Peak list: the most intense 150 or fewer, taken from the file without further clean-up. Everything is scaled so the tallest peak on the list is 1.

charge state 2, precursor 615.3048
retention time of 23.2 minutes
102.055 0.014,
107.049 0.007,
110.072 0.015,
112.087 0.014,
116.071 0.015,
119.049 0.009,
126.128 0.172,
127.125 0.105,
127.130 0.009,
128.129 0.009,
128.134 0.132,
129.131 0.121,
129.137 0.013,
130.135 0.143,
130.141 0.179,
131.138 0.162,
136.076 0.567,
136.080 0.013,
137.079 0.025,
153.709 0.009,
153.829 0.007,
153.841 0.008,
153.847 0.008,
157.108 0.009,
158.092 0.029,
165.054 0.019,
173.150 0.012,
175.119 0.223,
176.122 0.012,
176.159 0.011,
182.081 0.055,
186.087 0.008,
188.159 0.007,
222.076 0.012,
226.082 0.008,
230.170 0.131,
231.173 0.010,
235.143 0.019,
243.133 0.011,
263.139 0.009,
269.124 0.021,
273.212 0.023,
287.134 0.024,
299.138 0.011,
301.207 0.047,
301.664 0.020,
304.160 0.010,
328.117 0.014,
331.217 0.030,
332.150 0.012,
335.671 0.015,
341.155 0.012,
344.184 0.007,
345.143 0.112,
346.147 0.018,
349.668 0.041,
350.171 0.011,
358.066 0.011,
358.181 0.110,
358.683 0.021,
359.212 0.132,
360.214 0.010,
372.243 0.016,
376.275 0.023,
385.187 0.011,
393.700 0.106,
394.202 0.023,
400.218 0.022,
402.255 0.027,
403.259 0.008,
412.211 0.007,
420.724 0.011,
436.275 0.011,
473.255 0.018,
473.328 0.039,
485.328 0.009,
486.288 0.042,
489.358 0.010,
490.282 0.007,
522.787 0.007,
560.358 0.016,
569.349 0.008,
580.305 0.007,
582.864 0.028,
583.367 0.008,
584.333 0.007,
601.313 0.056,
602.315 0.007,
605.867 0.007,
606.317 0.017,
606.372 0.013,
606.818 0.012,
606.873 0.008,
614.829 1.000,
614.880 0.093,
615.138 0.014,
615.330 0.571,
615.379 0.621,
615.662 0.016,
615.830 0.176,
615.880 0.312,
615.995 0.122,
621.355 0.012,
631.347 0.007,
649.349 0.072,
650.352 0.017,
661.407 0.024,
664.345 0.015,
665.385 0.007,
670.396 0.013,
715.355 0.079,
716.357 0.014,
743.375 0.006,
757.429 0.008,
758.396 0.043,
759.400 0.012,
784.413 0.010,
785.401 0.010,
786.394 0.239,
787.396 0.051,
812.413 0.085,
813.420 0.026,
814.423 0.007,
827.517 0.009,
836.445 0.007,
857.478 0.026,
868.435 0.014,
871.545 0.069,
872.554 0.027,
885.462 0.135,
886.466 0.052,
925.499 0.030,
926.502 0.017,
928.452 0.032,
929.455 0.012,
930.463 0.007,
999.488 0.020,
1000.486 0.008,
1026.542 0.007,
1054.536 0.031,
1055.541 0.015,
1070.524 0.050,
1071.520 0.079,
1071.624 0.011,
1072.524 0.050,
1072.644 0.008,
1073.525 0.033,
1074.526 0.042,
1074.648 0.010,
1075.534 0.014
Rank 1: (+229.16)-ENQNAVYY 0.99
Mods: a TMT 6/10/11-plex tag on the N-terminus; Elemental formula: C52[13C]4H81N12[15N]O18; Explained intensity: 35%; Bonds covered: 7 of 7; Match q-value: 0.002; Source protein: Chaperone protein HtpG (htpG, A0ABX6NKX9); Peptide ends: one end was not made by the enzyme
Ion assignments:
imm E	102.055
tag reporter	126.128
tag reporter	127.125
tag reporter	127.130
tag reporter	128.129
tag reporter	128.134
tag reporter	129.131
tag reporter	129.137
tag reporter	130.135
tag reporter	130.141
tag reporter	131.138
imm Y	136.076
imm Y iso1	137.079
y1	182.081
whole tag	230.170
whole tag iso1	231.173
a1	331.217
y2	345.143
y2 iso1	346.147
b1	359.212
b1 iso1	360.214
b2	473.255
b3	601.313
b3 iso1	602.315
b4	715.355
b4 iso1	716.357
a5	758.396
a5 iso1	759.400
b5	786.394
b5 iso1	787.396
b6-NH3	868.435
b6	885.462
b6 iso1	886.466

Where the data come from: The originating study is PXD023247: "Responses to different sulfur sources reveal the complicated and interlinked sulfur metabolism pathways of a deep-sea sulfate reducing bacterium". The origin of the sample is Oceanidesulfovibrio marinus. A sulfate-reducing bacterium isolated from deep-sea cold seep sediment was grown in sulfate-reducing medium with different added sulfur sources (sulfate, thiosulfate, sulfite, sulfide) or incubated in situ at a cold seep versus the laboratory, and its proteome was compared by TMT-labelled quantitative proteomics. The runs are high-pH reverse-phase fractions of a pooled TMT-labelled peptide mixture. Sample details: run type: fraction series; strain: CS1; material: cells. Cleaved with trypsin. Precursors were fragmented using HCD; instrument: Q Exactive Plus.